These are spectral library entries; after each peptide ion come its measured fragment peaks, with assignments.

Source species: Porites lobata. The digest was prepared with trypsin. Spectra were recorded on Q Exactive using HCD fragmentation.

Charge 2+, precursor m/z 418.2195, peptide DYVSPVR
* 60.045;26 "immonium S"
* 61.926;19
* 65.038;23
* 70.066;26 "immonium P"
* 72.081;200 "immonium V"
* 84.081;11
* 85.040;45
* 86.097;211
* 87.056;11
* 88.040;61 "a1"
* 97.395;30
* 116.071;27
* 129.102;31
* 130.086;21
* 136.076;163 "immonium Y"
* 141.102;22
* 147.113;30
* 155.118;24
* 175.119;108 "y1"
* 183.113;23
* 186.124;32
* 187.108;31 "internal VS"
* 187.144;13
* 188.071;11
* 189.087;30
* 191.081;36
* 197.128;23 "internal PV"
* 200.139;150
* 206.081;30
* 207.112;10
* 233.092;44
* 235.144;12
* 251.102;999 "a2"
* 261.087;39 "b2-H2O"
* 262.071;10
* 262.140;12
* 279.097;253 "b2"
* 332.160;10
* 354.214;46 "y3-NH3"
* 371.240;111 "y3"
* 376.182;33
* 428.261;13
* 440.261;11 "y4-H2O"
* 441.246;12 "y4-NH3"
* 458.272;424 "y4"
* 539.328;12 "y5-H2O"
* 557.340;395 "y5"
* 610.285;54
How sure: 98%

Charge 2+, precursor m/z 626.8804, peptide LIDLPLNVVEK
* 87.100;43
* 88.040;31 "immonium D"
* 88.719;31
* 97.395;25
* 101.071;54
* 102.055;142 "immonium E"
* 104.053;19
* 116.071;20
* 120.081;145
* 129.102;45 "y1-H2O"
* 130.050;27
* 130.086;29 "y1-NH3"
* 136.076;83
* 147.113;54 "y1"
* 157.134;144
* 158.045;20
* 158.093;19
* 159.092;61
* 171.149;20
* 173.129;20
* 175.119;76
* 178.053;60
* 182.081;24
* 183.113;18
* 183.149;29
* 185.128;66
* 185.165;26
* 199.180;999 "a2"
* 201.123;250
* 210.025;72
* 211.144;38
* 214.119;17
* 215.139;27
* 217.133;248
* 219.113;17
* 223.108;81
* 227.066;23
* 227.175;332 "b2"
* 228.134;26
* 229.118;115
* 232.140;22
* 235.108;21
* 241.082;47
* 242.150;19
* 243.134;43
* 244.093;70
* 245.077;25
* 245.128;448
* 246.156;21
* 251.068;22
* 251.102;50
* 254.150;22
* 258.145;18 "y2-H2O"
* 259.092;21
* 263.139;31
* 274.104;29
* 276.065;27
* 276.155;30 "y2"
* 279.170;120
* 325.187;90 "internal PLN"
* 333.188;62
* 342.202;605 "b3"
* 348.155;54
* 357.177;41
* 375.224;48 "y3"
* 376.223;588
* 396.261;34
* 399.740;64 "y7(2+)"
* 424.255;127 "internal PLNV"
* 427.291;51
* 456.282;19 "y8(2+)"
* 462.230;61
* 472.203;32
* 474.292;41 "y4"
* 489.241;34
* 495.328;22
* 506.297;18
* 523.324;59 "internal PLNVV"
* 539.246;47
* 588.335;52 "y5"
* 591.272;60
* 599.402;17
* 602.326;46
* 635.343;22
* 652.367;95 "internal PLNVVE"
* 684.440;134
* 701.417;24 "y6"
* 715.411;36
* 720.316;100
* 751.434;21
* 789.414;21
* 797.524;34
* 798.471;569 "y7"
* 831.345;18
* 844.448;20
* 849.359;73
* 911.556;98 "y8"
* 983.585;20
* 1026.582;335 "y9"
* 1070.620;76
How sure: 99%

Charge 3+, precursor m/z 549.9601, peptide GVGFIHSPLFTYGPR
* 115.087;30
* 120.081;929 "immonium F"
* 129.102;999 "a2"
* 130.065;39
* 130.086;200
* 136.062;28
* 136.076;556 "immonium Y"
* 141.102;35
* 143.118;100
* 147.113;240
* 157.097;167 "b2"
* 157.133;35
* 158.092;26 "y1-NH3"
* 159.077;38
* 159.092;174
* 159.113;31
* 169.133;102
* 171.076;25
* 171.113;84
* 171.149;31
* 173.129;156
* 175.119;269 "y1"
* 177.103;62 "internal GF-CO"
* 183.112;25
* 183.149;82 "internal PL-CO"
* 185.129;28
* 185.165;168
* 186.124;28 "a3"
* 187.108;70
* 187.144;43
* 191.118;27
* 193.097;30
* 197.129;43
* 199.107;26
* 199.181;242
* 200.139;30
* 201.123;174
* 205.097;26 "internal GF"
* 210.026;71
* 211.144;30 "internal PL"
* 213.160;33
* 214.119;92 "b3"
* 215.139;32
* 217.082;30
* 217.136;28
* 221.128;34 "internal FT-CO"
* 225.098;150 "internal HS"
* 226.118;43
* 227.176;104
* 229.118;34
* 233.165;30
* 235.108;40
* 237.124;65
* 239.095;94
* 244.165;40
* 249.123;24 "internal FT"
* 249.160;42
* 251.150;115 "internal IH"
* 255.145;28 "y2-NH3"
* 260.197;28
* 272.172;77 "y2"
* 286.140;66
* 295.103;28
* 312.166;25 "y3-NH3"
* 329.194;220 "y3"
* 338.182;32 "internal IHS"
* 369.120;29
* 412.045;163
* 452.251;35
* 455.240;24 "internal GFIH"
* 463.236;26
* 492.257;211 "y4"
* 532.763;24
* 533.097;71
* 542.271;130
* 552.768;26
* 553.272;31
* 578.800;36
* 579.297;43
* 587.804;26 "y10(2+)"
* 588.314;31
* 593.304;203 "y5"
* 632.374;25
* 660.807;36
* 698.364;31 "b7"
* 710.342;29
* 737.385;36 "b14(2+)"
* 737.884;41 "y13-NH3(2+)"
* 740.374;136 "y6"
* 746.391;37 "y13(2+)"
* 746.895;40 "y13(2+) M+1"
* 752.410;24
* 769.388;25
* 809.431;25
* 857.442;35
* 908.501;37 "b9"
* 918.429;39
* 932.498;31 "y8-H2O"
* 950.508;319 "y8"
* 1037.538;138 "y9"
How sure: 99%

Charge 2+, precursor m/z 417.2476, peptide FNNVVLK
* 65.027;12
* 70.066;37
* 72.081;205 "immonium V"
* 74.061;16
* 84.045;15
* 84.081;65 "immonium K-NH3"
* 86.097;174 "immonium L/I"
* 87.056;18 "immonium N"
* 97.394;17
* 102.055;14
* 120.081;999 "immonium F"
* 129.102;111 "y1-H2O"
* 130.086;84 "y1-NH3"
* 133.061;14
* 136.076;32
* 143.118;17
* 147.113;178 "y1"
* 165.102;13
* 171.113;23
* 171.149;42 "internal VV-CO"
* 175.119;24
* 183.113;18
* 185.165;18
* 186.124;17 "internal NV-CO"
* 187.108;19
* 189.123;17
* 199.144;19 "internal VV"
* 200.139;12
* 201.123;36
* 203.139;15
* 214.118;37 "internal NV"
* 215.103;18
* 217.097;73
* 229.092;32 "internal NN"
* 229.118;32
* 234.123;22 "a2"
* 242.186;15 "y2-H2O"
* 245.092;57 "b2-NH3"
* 260.197;117 "y2"
* 262.118;83 "b2"
* 313.186;36 "internal NVV"
* 328.161;62 "internal NNV"
* 359.265;67 "y3"
* 361.183;21
* 376.162;19 "b3"
* 410.203;15
* 413.182;23
* 427.230;32 "internal NNVV"
* 430.209;16
* 458.203;16 "b4-NH3"
* 458.333;16 "y4"
* 512.250;11
* 524.245;24
* 572.376;62 "y5"
* 669.392;20 "y6-NH3"
* 686.420;62 "y6"
How sure: 99%